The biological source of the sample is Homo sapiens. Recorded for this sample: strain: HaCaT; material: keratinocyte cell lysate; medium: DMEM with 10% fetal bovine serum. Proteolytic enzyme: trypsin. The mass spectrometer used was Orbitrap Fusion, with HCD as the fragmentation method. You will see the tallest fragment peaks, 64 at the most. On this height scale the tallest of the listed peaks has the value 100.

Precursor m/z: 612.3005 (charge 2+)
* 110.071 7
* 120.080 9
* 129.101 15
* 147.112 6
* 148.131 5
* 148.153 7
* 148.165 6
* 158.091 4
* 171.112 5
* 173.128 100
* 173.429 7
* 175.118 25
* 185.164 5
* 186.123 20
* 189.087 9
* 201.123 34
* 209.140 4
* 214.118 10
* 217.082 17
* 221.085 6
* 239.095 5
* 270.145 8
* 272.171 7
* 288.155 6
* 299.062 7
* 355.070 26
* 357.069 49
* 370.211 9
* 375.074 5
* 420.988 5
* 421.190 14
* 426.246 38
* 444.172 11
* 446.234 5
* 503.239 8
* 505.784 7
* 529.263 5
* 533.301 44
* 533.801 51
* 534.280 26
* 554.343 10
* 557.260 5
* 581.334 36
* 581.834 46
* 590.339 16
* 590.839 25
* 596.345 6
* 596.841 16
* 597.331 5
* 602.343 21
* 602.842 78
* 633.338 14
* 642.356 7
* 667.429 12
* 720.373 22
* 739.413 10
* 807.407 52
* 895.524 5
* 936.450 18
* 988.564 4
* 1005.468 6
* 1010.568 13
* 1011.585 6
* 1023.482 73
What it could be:
- SLSESSVIMDR	very strong
Modifications: none
Chemical formula: C49H86N14O20S
Explained intensity: 36%
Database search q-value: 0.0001
Organism: Homo sapiens
Observed mass: 1222.586 Da
Order not shown by the fragments: S1-L2, M9-D10
Annotated peaks:
y1-NH3 158.09
a2 173.13
y1 175.12
b2 201.12
b3-H2O 270.15
b3 288.16
y3 421.19
y9-H2O^2 503.24
y4 534.28
y5 633.34
y6 720.37
y7 807.41
y8 936.45
y9-H2O 1005.47
y9 1023.48